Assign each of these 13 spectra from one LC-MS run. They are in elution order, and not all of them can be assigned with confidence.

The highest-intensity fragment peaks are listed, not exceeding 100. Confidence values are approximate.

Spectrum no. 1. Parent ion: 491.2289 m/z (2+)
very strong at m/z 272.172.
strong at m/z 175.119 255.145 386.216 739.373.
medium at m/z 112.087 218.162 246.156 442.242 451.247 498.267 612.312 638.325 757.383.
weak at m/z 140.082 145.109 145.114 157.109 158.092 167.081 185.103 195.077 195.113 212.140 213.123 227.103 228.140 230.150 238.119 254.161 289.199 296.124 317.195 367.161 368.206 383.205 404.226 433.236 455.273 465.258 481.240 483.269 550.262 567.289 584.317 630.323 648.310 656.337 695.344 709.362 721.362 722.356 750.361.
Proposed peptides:
- (+144.10)-TAS(+79.97)PEPR: 99%
Precursor mass error: -1.8 ppm
Matched intensity: 74%
Organism: Mus musculus
Measured neutral mass: 980.443 Da
Labelled peaks: immonium R-NH3 (112.087); cleaved tag (145.109); y1-H2O (157.109); y1-NH3 (158.092); y1 (175.119); a1 (218.162); internal PE (227.103); b1 (246.156); y2-H2O (254.161); y2-NH3 (255.145); y2 (272.172); a2 (289.199); b2 (317.195); y3-H2O (383.205); b3-H3PO4 (386.216); precursor-H3PO4++ (442.242); y4-NH3 (481.240); b4-H3PO4 (483.269); y4 (498.267); y5-H3PO4 (567.289); b5-H3PO4 (612.312); y6-H3PO4 (638.325); b6-H3PO4 (709.362)

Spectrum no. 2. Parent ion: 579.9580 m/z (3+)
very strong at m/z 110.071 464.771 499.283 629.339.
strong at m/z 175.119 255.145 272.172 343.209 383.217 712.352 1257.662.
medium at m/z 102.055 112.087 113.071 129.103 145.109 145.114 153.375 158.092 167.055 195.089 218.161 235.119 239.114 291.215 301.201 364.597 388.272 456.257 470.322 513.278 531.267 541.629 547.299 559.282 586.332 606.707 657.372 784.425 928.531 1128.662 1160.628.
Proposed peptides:
- (+144.10)-THPYS(+79.97)PK(+144.10)SEAPR: 99%
Precursor mass error: +1.8 ppm
Matched intensity: 80%
Organism: Mus musculus
Measured neutral mass: 1736.852 Da
Labelled peaks: immonium E (102.055); immonium H (110.071); immonium R-NH3 (112.087); cleaved tag (145.109); y1-NH3 (158.092); y1 (175.119); a1 (218.161); internal HP (235.119); y2-NH3 (255.145); y2 (272.172); y3 (343.209); b2 (383.217); y7-NH3++ (456.257); y7++ (464.771); y8-H3PO4++ (499.283); precursor-H3PO4+++ (547.299); y5 (559.282); internal PK(+144.10)SE (586.332); y10-H3PO4++ (629.339); internal PK(+144.10)SEA (657.372); b5-H3PO4 (712.352); y7 (928.531); y9-H3PO4 (1160.628); y10-H3PO4 (1257.662)

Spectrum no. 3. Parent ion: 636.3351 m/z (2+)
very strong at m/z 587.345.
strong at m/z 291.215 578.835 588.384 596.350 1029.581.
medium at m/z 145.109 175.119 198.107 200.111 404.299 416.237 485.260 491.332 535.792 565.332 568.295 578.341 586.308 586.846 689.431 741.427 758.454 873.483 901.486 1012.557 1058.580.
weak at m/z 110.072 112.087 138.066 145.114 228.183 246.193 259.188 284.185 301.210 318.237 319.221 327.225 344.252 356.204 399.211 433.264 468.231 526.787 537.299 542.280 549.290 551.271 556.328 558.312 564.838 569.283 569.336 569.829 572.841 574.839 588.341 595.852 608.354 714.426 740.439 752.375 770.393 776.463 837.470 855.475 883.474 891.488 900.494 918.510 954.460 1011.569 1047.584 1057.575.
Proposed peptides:
- (+144.10)-RDS(+79.97)TPSLK(+144.10): 95%
Precursor mass error: +2.4 ppm
Matched intensity: 48%
Organism: Mus musculus
Measured neutral mass: 1270.656 Da
Labelled peaks: immonium R-NH3 (112.087); cleaved tag (145.109); y1 (291.215); b1 (301.210); b2-NH3 (399.211); y2 (404.299); b2 (416.237); b3-H3PO4 (485.260); y3 (491.332); b4-H3PO4 (586.308); precursor-H3PO4++ (587.345); y4 (588.384); y5 (689.431); y6-H3PO4 (758.454); b6-H3PO4 (770.393); y7-H3PO4 (873.483); b7-H3PO4 (883.474)

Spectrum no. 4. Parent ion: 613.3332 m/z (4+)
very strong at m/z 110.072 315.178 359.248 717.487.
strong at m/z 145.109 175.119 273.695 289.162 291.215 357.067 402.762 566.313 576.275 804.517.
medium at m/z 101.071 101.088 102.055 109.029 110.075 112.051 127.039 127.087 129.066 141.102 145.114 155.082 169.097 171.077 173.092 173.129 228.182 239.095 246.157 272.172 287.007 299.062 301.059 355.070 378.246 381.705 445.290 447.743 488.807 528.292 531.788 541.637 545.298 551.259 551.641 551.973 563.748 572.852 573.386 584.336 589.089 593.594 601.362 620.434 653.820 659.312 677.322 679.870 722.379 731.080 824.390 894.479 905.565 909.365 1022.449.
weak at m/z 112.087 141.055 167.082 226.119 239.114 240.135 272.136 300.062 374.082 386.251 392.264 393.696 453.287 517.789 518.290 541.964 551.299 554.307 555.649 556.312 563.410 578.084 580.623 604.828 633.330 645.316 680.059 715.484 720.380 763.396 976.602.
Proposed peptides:
- (+144.10)-TS(+79.97)PPRLGSQTGPAATSPGK(+144.10)K(+144.10): 90%
Precursor mass error: -0.8 ppm
Matched intensity: 38%
Organism: Mus musculus
Measured neutral mass: 2449.304 Da
Labelled peaks: immonium Q (101.071); immonium R-NH3 (112.087); cleaved tag (145.109); internal GPA (226.119); internal PAA (240.135); b1 (246.157); y2-NH3++ (273.695); y1 (291.215); b2-H3PO4 (315.178); y4++ (359.248); y5++ (402.762); y6++ (453.287); y7++ (488.807); y2 (563.410); y9++ (572.852); y10++ (601.362); b11-H3PO4++ (604.828); y3 (620.434); b11++ (653.820); y18+++ (680.059); y4 (717.487); y5 (804.517); y6 (905.565); y7 (976.602)

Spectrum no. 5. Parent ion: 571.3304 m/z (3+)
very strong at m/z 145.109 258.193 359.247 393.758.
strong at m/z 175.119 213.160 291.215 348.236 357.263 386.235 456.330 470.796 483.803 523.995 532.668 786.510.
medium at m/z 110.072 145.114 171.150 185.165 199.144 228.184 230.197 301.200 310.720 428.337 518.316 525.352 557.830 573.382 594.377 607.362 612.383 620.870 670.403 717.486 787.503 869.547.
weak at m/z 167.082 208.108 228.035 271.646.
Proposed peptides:
- (+144.10)-LVVSSPTS(+79.97)PK(+144.10)GK(+144.10): 85%
- (+144.10)-LVVSS(+79.97)PTSPK(+144.10)GK(+144.10): 5%
Precursor mass error: +2.7 ppm
Matched intensity: 61%
Organism: Mus musculus
Measured neutral mass: 1710.969 Da
Labelled peaks for the leading candidate: cleaved tag (145.109); internal VV-CO (171.150); internal VV (199.144); a1 (230.197); b1 (258.193); y1 (291.215); y3++ (310.720); y2 (348.236); b2 (357.263); y4++ (359.247); y5-H3PO4++ (393.758); a3 (428.337); b3 (456.330); b4-H2O (525.352); b5-H2O (612.383); y4 (717.486); y5-H3PO4 (786.510)

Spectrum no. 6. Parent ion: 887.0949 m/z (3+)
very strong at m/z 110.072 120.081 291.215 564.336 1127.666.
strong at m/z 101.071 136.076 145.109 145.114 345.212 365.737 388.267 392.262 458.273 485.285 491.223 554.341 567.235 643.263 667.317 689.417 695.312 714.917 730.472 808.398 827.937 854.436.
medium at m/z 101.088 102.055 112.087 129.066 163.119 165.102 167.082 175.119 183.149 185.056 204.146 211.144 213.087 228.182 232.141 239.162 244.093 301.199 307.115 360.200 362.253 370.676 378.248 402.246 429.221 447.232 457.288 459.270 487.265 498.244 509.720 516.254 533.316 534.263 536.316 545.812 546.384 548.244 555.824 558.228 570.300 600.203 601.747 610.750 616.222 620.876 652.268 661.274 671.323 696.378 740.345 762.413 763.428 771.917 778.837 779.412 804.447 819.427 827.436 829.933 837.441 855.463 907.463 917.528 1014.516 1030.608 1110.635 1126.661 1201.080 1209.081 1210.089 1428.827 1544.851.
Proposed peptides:
- (+144.10)-SQSSHS(+79.97)YDDSTLPLIDRNQK(+144.10): 99%
Precursor mass error: +3.7 ppm
Matched intensity: 48%
Organism: Mus musculus
Measured neutral mass: 2658.263 Da
Labelled peaks: immonium Q (101.071); immonium H (110.072); immonium R-NH3 (112.087); immonium Y (136.076); cleaved tag (145.109); internal LP-CO (183.149); a1 (204.146); internal LP (211.144); b1 (232.141); y1 (291.215); y4++ (345.212); b2 (360.200); b6-H3PO4++ (370.676); y2-NH3 (402.246); b3-H2O (429.221); b3 (447.232); y6++ (459.270); b8-H3PO4++ (509.720); b4-H2O (516.254); y3 (533.316); b4 (534.263); y8-NH3++ (555.824); y8++ (564.336); b9-H3PO4++ (567.235); b10-H3PO4++ (610.750); b9++ (616.222); y9++ (620.876); b11-H3PO4++ (661.274); b5 (671.323); y4 (689.417); y11++ (714.917); b6-H3PO4 (740.345); y12-H2O++ (763.428); y5 (804.447); precursor-H3PO4+++ (854.436); y6 (917.528); y16-H3PO4++ (1014.516); y7 (1030.608); y8-NH3 (1110.635); y8 (1127.666); y11 (1428.827)

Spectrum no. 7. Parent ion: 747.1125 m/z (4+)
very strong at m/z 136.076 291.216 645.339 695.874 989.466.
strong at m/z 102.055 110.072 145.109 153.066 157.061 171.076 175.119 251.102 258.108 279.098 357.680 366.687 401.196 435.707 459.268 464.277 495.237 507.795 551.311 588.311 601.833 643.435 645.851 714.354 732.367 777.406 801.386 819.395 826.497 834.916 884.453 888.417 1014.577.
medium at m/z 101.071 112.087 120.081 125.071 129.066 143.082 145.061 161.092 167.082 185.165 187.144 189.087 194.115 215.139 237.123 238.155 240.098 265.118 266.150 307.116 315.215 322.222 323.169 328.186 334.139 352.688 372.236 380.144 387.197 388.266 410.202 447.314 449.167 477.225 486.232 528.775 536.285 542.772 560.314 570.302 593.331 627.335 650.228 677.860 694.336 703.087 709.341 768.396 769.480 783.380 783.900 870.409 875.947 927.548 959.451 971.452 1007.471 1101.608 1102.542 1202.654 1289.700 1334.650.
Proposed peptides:
- (+144.10)-VAGSEGSSSTLVDYTSTSSTGGS(+79.97)PVRK(+144.10): 98%
Precursor mass error: -0.3 ppm
Matched intensity: 68%
Organism: Mus musculus
Measured neutral mass: 2984.421 Da
Labelled peaks: internal AG-CO (101.071); immonium E (102.055); immonium R-NH3 (112.087); internal AG (129.066); immonium Y (136.076); internal GS (145.061); cleaved tag (145.109); internal ST-CO (161.092); internal ST-H2O (171.076); internal TL-CO (187.144); internal ST (189.087); internal TL (215.139); internal YT-CO (237.123); internal DY-CO (251.102); internal YT (265.118); internal DY (279.098); y1 (291.216); b2 (315.215); y4++ (322.222); internal LVD (328.186); b3 (372.236); internal DYT (380.144); y2 (447.314); b4 (459.268); y8-H3PO4++ (464.277); y9-H3PO4++ (507.795); y10-H3PO4++ (551.311); a5 (560.314); b5-H2O (570.302); b5 (588.311); y11-H3PO4++ (601.833); y4 (643.435); b6 (645.339); y12++ (694.336); y13-H3PO4++ (695.874); b7-H2O (714.354); b7 (732.367); y6-H3PO4 (769.480); y14-H3PO4++ (777.406); b8-H2O (801.386); b8 (819.395); y7-H3PO4 (826.497); y15-H3PO4++ (834.916); y16-H3PO4++ (884.453); b9-H2O (888.417); y8-H3PO4 (927.548); b10-H2O (989.466); b10 (1007.471); y9-H3PO4 (1014.577); y10-H3PO4 (1101.608); b11-H2O (1102.542); y11-H3PO4 (1202.654); y12-H3PO4 (1289.700); b13 (1334.650)

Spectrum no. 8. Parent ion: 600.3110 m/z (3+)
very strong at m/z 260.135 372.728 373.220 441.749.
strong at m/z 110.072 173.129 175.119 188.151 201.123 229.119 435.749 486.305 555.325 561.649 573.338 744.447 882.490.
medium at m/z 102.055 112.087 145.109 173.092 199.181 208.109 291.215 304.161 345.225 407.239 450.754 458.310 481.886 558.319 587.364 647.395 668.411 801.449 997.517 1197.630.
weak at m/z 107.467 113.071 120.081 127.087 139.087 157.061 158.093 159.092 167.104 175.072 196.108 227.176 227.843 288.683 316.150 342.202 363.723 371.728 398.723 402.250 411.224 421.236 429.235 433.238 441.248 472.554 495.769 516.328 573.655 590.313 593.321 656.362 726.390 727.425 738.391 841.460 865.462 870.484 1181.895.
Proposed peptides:
- (+144.10)-DLISLDSS(+79.97)PAK(+144.10)ER: 95%
Precursor mass error: -0.3 ppm
Matched intensity: 62%
Organism: Mus musculus
Measured neutral mass: 1797.911 Da
Labelled peaks: immonium E (102.055); immonium R-NH3 (112.087); cleaved tag (145.109); y1-NH3 (158.093); internal IS-CO (173.129); y1 (175.119); internal LI-CO (199.181); internal IS (201.123); internal LI (227.176); internal LD (229.119); b1 (260.135); y3++ (288.683); y2 (304.161); internal SLD (316.150); a2 (345.225); y5-H2O++ (363.723); y5++ (372.728); b2 (373.220); internal K(+144.10)E (402.250); y6-H3PO4++ (407.239); internal ISLD (429.235); y7-H3PO4++ (450.754); a3 (458.310); b3 (486.305); b4-H2O (555.325); b4 (573.338); y4 (647.395); b5-H2O (668.411); y5-NH3 (727.425); y5 (744.447); b6 (801.449)

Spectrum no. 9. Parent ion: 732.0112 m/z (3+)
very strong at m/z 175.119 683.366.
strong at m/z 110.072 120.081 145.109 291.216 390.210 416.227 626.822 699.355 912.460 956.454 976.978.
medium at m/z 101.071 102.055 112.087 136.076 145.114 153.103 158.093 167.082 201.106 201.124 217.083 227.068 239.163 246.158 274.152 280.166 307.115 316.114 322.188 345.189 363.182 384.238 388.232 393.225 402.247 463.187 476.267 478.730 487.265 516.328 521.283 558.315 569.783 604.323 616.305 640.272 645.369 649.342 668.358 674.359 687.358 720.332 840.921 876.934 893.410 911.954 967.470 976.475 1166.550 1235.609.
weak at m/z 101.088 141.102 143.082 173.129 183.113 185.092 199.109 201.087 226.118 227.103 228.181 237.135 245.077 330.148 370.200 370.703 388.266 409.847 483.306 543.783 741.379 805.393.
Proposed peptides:
- (+144.10)-EAAAEDIPS(+79.97)LPRGGSEGSAR: 99%
Precursor mass error: -3.1 ppm
Matched intensity: 50%
Organism: Mus musculus
Measured neutral mass: 2193.012 Da
Labelled peaks: immonium E (102.055); immonium R-NH3 (112.087); cleaved tag (145.109); y1-NH3 (158.093); y1 (175.119); y2 (246.158); b1 (274.152); internal AED (316.114); b2 (345.189); a3 (388.232); y4 (390.210); b3 (416.227); y10-NH3++ (478.730); b4 (487.265); y11++ (543.783); b5 (616.305); y13-H3PO4++ (626.822); y14-H3PO4++ (683.366); precursor-H3PO4+++ (699.355); y8 (720.332); y16-H3PO4++ (805.393); y17-H3PO4++ (840.921); y19-H3PO4++ (911.954); y19-H3PO4++ M+1 (912.460); y10-NH3 (956.454)

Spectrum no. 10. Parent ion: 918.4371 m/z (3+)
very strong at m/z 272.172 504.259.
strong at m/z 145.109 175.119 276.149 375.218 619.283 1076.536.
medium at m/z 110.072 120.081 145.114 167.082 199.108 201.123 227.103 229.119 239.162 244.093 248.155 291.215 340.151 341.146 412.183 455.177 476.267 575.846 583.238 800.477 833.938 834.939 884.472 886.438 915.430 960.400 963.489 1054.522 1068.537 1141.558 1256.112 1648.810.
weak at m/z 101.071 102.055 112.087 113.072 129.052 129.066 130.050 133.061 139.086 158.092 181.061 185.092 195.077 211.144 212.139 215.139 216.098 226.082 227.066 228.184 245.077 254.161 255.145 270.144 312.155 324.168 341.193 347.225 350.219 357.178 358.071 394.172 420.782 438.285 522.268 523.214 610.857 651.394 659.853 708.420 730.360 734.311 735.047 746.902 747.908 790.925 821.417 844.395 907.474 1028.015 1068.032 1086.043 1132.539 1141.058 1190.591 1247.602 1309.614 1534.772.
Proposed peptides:
- (+144.10)-MVEPENAVTITPLRPEDDYS(+79.97)PR: 99%
Precursor mass error: -0.2 ppm
Matched intensity: 65%
Organism: Mus musculus
Measured neutral mass: 2752.289 Da
Labelled peaks: immonium E (102.055); immonium R-NH3 (112.087); cleaved tag (145.109); y1-NH3 (158.092); y1 (175.119); internal TP (199.108); internal VT (201.123); internal PL (211.144); internal TI (215.139); internal EN-CO (216.098); internal EN-H2O (226.082); internal ED-H2O (227.066); internal EP (227.103); internal VE (229.119); internal EN (244.093); internal ED (245.077); a1 (248.155); y2-H2O (254.161); y2-NH3 (255.145); y2 (272.172); b1 (276.149); internal PEN (341.146); y3-H3PO4 (341.193); a2 (347.225); b2 (375.218); internal PENA (412.183); a3 (476.267); b3 (504.259); y5-H3PO4 (619.283); b5 (730.360); y6-H3PO4 (734.311); y14-H3PO4++ (821.417); b6 (844.395); b7 (915.430); y8-H3PO4 (960.400); y17-H3PO4++ (963.489); y18-H3PO4++ (1028.015); b18-NH3++ (1068.032); b18-NH3++ M+1 (1068.537); b18++ (1076.536); y20-H3PO4++ (1141.058); y21-H3PO4++ (1190.591)

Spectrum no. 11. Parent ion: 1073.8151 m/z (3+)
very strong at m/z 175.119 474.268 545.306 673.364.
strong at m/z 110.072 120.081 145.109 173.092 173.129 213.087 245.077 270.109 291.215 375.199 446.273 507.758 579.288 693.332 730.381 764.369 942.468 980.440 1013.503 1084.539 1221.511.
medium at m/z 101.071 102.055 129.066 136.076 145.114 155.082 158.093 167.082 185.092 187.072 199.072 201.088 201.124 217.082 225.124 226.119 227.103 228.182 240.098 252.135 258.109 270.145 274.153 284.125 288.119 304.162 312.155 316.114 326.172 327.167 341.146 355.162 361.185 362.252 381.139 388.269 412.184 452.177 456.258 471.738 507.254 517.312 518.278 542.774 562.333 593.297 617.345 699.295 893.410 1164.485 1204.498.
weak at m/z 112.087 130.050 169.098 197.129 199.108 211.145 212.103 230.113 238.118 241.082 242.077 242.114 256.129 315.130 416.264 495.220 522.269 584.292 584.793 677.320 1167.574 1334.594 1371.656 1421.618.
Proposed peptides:
- (+144.10)-ESLAQGPDAATADELSSLGS(+79.97)DSEANGFAER: 85%
Precursor mass error: +7.0 ppm
Matched intensity: 71%
Organism: Mus musculus
Measured neutral mass: 3218.423 Da
Labelled peaks: immonium Q (101.071); immonium E (102.055); immonium R-NH3 (112.087); immonium F (120.081); cleaved tag (145.109); internal GP (155.082); y1-NH3 (158.093); internal AT (173.092); internal SL-CO (173.129); y1 (175.119); internal PD-CO (185.092); internal DA (187.072); internal SE-H2O (199.072); internal EA (201.088); internal SL (201.124); internal PD (213.087); internal SE (217.082); internal DE (245.077); internal DAA (258.109); internal GPD (270.109); b1 (274.153); internal PDA (284.125); internal TAD (288.119); y2 (304.162); internal EAN (315.130); internal ADE (316.114); internal GPDA (341.146); internal PDAA (355.162); b2 (361.185); y3 (375.199); a3 (446.273); b3-H2O (456.258); b3 (474.268); a4 (517.312); y4 (522.269); b4 (545.306); y5 (579.288); b5 (673.364); y6 (693.332); b6 (730.381); y7 (764.369); y8 (893.410); b8 (942.468); y9 (980.440); b9 (1013.503); b10 (1084.539); y11-H3PO4 (1164.485); b11-H2O (1167.574); y12-H3PO4 (1221.511); y13-H3PO4 (1334.594); b13 (1371.656); y14-H3PO4 (1421.618)

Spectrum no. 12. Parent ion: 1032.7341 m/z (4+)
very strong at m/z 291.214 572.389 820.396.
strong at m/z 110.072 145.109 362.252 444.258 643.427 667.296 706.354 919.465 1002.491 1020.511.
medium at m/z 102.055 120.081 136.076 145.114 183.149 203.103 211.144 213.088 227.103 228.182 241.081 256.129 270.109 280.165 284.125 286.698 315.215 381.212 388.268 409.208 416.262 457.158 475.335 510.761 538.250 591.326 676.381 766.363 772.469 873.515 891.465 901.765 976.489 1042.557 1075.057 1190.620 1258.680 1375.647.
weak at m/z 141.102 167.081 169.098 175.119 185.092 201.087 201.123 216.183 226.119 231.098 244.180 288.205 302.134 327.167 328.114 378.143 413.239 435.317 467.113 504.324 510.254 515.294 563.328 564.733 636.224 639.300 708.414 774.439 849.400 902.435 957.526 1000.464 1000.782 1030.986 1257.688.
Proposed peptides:
- (+144.10)-VAEFNNVT(+79.97)PLSEEEVTSVK(+144.10)DM(+15.99)S(+79.97)PSAETEAPLAK(+144.10): 50%
- (+144.10)-VAEFNNVT(+79.97)PLS(+79.97)EEEVTSVK(+144.10)DM(+15.99)SPSAETEAPLAK(+144.10): 10%
- (+144.10)-VAEFNNVT(+79.97)PLSEEEVTS(+79.97)VK(+144.10)DM(+15.99)SPSAETEAPLAK(+144.10): 10%
- (+144.10)-VAEFNNVT(+79.97)PLSEEEVT(+79.97)SVK(+144.10)DM(+15.99)SPSAETEAPLAK(+144.10): 5%
Measured neutral mass: 4126.907 Da
Labelled peaks for the leading candidate: immonium E (102.055); immonium F (120.081); cleaved tag (145.109); a1 (216.183); b1 (244.180); internal PSA (256.129); internal AET-H2O (284.125); y4++ (286.698); y1 (291.214); internal AET (302.134); b2 (315.215); y2 (362.252); internal VT(+79.97)P (378.143); a3 (416.262); b3 (444.258); y3 (475.335); a4 (563.328); y4 (572.389); b4 (591.326); y5 (643.427); y6 (772.469); y7 (873.515); y16-H2O++ (1020.511); y11 (1257.688)

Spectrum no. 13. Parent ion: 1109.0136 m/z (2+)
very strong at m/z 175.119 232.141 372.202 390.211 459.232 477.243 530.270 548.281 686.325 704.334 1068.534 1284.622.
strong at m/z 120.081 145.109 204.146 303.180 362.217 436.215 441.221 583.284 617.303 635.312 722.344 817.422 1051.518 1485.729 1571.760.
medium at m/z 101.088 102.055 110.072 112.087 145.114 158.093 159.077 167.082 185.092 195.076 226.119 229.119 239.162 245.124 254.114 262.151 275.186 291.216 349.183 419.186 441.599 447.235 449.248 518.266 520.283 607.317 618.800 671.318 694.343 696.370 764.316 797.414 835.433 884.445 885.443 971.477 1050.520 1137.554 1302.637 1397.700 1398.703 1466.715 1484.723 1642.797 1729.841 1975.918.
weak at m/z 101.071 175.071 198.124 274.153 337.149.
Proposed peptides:
- (+144.10)-SASSASSLFS(+79.97)PSSTLFSSSR: 99%
Precursor mass error: +0.3 ppm
Matched intensity: 80%
Organism: Mus musculus
Measured neutral mass: 2216.013 Da
Labelled peaks: immonium R-NH3 (112.087); immonium F (120.081); cleaved tag (145.109); y1-NH3 (158.093); internal AS (159.077); internal PS-H2O (167.082); internal SS (175.071); y1 (175.119); internal PS (185.092); a1 (204.146); b1 (232.141); y2-NH3 (245.124); y2 (262.151); a2 (275.186); b2 (303.180); y3 (349.183); a3 (362.217); b3-H2O (372.202); b3 (390.211); y4-NH3 (419.186); y4 (436.215); a4 (449.248); b4-H2O (459.232); b4 (477.243); a5 (520.283); b5-H2O (530.270); b5 (548.281); y5 (583.284); a6 (607.317); b6-H2O (617.303); b6 (635.312); y6 (696.370); b7-H2O (704.334); b7 (722.344); y7 (797.414); b8-H2O (817.422); b8 (835.433); y8 (884.445); y8 M+1 (885.443); y9 (971.477); y10-H2O (1050.520); b10-H3PO4 (1051.518); y10 (1068.534); y11-H3PO4 (1137.554); y12-H3PO4 (1284.622); y13-H3PO4 (1397.700); y13-H3PO4 M+1 (1398.703); y15-H3PO4 (1571.760); y16-H3PO4 (1642.797); y17-H3PO4 (1729.841)

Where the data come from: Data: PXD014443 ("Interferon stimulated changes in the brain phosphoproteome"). The sample derives from Mus musculus. The study asks how type I interferon (IFN-α) changes protein phosphorylation in the brain. Primary mouse microglia and astrocytes were treated with IFN-α for 0, 5, 15 and 30 min, and cerebella of transgenic GIFN39 mice with brain-targeted IFN-α production were compared with wild-type mice. Conditions were multiplexed with isobaric labels, and peptides were split into phospho-enriched and non-phosphorylated populations with HILIC fractionation. The sample: material: primary astrocytes; extract: singly phosphorylated peptides; fraction: 2. Proteins were cut into peptides with trypsin. The spectra were recorded on Q Exactive.